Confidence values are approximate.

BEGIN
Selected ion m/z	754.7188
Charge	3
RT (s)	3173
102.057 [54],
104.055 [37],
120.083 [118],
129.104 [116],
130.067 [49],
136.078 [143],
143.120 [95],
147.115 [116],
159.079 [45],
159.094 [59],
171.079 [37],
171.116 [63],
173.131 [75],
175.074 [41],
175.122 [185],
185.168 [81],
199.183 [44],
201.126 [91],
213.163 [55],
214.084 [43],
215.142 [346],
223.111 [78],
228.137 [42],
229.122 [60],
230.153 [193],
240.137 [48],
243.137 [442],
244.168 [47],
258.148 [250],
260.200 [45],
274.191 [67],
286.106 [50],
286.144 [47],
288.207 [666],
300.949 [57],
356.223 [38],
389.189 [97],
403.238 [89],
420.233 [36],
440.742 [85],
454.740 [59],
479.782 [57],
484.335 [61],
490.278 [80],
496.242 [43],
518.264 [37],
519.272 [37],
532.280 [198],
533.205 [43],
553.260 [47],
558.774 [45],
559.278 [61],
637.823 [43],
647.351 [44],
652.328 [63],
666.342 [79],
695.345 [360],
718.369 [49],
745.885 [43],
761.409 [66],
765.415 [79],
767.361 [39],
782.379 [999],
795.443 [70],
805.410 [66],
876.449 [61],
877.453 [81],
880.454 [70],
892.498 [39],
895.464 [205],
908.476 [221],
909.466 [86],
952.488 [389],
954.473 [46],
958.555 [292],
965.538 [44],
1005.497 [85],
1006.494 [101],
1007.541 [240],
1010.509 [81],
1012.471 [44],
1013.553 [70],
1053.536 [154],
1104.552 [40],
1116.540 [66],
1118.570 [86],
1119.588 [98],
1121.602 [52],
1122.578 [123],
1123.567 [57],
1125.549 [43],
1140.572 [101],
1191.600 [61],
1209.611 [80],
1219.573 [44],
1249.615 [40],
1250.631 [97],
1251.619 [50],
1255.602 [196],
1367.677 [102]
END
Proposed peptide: LELGPHNFVN(deam)STGLSYEDIR
Reliability: confident
Other possibilities: none close
Elemental formula: C100H152N26O34 | Theoretical neutral mass: 2261.0964 Da | Error: +16.8 ppm | Intensity explained: 61% | Cleavages seen: 15 of 19 | Species: Brochothrix thermosphacta | Precursor neutral mass: 2261.135 Da
Assignments:
175.122  y1
288.207  y2
403.238  y3
532.280  y4
695.345  y5
782.379  y6
895.464  y7
952.488  y8
1053.536  y9
1140.572  y10
1255.602  y11
1010.509  y18(2+)
243.137  b2
356.223  b3
761.409  b7
908.476  b8
454.740  b8(2+)
1007.541  b9
1122.578  b10
1209.611  b11
1367.677  b13
877.453  y7-18
518.264  y9-18(2+)
1104.552  b10-18
1191.600  b11-18
215.142  a2
143.120  internal LG-28
159.079  internal TG
171.116  internal LG
173.131  internal LS-28
201.126  internal LS
229.122  internal DI
240.137  internal GLS-18
258.148  internal GLS
102.057  imm E
120.083  imm F
136.078  imm Y

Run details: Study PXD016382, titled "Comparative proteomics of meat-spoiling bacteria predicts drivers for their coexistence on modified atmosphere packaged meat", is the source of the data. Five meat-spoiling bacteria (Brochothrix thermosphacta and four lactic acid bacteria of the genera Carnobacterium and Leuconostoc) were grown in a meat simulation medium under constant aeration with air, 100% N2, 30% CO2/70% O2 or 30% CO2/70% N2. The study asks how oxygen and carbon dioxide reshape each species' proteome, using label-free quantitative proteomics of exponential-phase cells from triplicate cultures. Conditions of this sample: material: bacterial cells; medium: meat simulation medium; time: exponential growth phase. The proteins had been digested by trypsin. Fragmentation by HCD; spectra measured on Q Exactive HF-X.